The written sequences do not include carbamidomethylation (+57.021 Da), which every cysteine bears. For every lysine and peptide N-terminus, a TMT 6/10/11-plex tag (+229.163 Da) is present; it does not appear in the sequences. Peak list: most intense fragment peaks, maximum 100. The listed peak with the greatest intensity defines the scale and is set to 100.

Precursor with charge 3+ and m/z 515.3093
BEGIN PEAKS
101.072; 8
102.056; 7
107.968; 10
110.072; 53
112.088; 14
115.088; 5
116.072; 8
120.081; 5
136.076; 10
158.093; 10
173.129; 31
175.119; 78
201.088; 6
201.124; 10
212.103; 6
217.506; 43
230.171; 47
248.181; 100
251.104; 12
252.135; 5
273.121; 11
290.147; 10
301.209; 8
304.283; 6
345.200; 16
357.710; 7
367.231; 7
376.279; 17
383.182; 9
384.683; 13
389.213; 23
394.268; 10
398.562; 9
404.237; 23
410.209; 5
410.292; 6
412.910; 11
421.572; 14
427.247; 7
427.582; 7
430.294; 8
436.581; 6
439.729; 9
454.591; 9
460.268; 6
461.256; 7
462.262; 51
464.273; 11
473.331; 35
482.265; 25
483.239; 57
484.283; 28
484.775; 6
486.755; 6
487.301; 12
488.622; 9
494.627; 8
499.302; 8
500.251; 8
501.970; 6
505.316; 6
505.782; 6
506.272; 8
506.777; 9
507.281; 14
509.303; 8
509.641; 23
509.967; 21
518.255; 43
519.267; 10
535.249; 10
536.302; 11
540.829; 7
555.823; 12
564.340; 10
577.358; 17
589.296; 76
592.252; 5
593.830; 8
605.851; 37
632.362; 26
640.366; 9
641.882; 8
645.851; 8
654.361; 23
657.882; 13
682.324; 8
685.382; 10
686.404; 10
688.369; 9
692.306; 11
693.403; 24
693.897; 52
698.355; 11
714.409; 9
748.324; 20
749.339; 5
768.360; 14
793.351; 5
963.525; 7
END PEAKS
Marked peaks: [(376.279, "y1 +K"), (473.331, "y2 +P"), (484.283, "y6(2+)"), (540.829, "y7(2+) +I"), (301.209, "b1 +A"), (464.273, "b2 +Y"), (577.358, "b3 +I"), (714.409, "b4 +H"), (357.710, "b4(2+)"), (536.302, "b7(2+) +SNR"), (509.303, "parent-H2O(3+)"), (509.641, "parent-NH3(3+)"), (110.072, "Imm-H"), (112.088, "Imm-R-NH3"), (136.076, "Imm-Y"), (230.171, "intact tag")]
Best match: AYIHSNRPK [99%]
Modifications: only the fixed ones
Formula: C64[13C]8H116N18[15N]2O17
Calculated monoisotopic mass: 1542.9036 Da
Share of listed intensity explained: 19%
Bond coverage: 6 of 8
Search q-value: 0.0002
Taxon: Rattus norvegicus
Residues whose order the peaks leave open: S5-R7

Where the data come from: The sample was obtained from Rattus norvegicus. Recorded for this sample: material: adenohypophysis; multiplexed conditions: negative control and GnRH (gonadorelin) treated. enzyme=trypsin. Spectra were recorded on Q Exactive HF using HCD fragmentation.